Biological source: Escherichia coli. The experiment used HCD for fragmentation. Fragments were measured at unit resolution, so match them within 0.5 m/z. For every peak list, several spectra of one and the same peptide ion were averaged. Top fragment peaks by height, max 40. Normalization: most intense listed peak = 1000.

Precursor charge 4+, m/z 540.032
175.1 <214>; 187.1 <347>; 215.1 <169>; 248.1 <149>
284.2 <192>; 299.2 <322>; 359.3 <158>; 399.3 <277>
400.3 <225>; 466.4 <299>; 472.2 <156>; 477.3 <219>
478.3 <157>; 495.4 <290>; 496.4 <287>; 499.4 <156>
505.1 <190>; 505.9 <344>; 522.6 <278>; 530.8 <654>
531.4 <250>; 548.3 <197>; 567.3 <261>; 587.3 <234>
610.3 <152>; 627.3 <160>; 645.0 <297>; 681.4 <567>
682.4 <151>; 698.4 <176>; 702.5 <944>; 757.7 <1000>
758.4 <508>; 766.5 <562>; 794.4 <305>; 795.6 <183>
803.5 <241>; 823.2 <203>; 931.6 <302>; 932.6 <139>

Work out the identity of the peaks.
y1 +R: 175.1
y3 +HS: 399.3
y5 +PA: 567.3
y5^2+: 284.2
y6 +N: 681.4
y7 +I: 794.4
y8 +H: 931.6
y8^2+: 466.4
y10^2+ +EL: 587.3
y11^2+ +D: 645.0
y12^2+ +D: 702.5
y13^2+ +Q: 766.5
y14^2+ +L: 823.2
b3 +QGL: 299.2
b5-H2O: 495.4
b10-H2O^2+: 548.3
y7 iso1: 795.6
y8 iso1: 932.6

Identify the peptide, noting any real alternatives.
QGLITLQDDELHINPAHSR [99%]

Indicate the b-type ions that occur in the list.
b3.

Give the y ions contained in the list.
y1, y3, y5, y6, y7, y8, y10, y11, y12, y13 and y14.

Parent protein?
Glycerol-3-phosphate acyltransferase (plsB, P0A7A7), residues 676 to 694.

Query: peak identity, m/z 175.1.
The peak at m/z 175.1 is assigned to y1, which represents the last residue (R), charge 1+.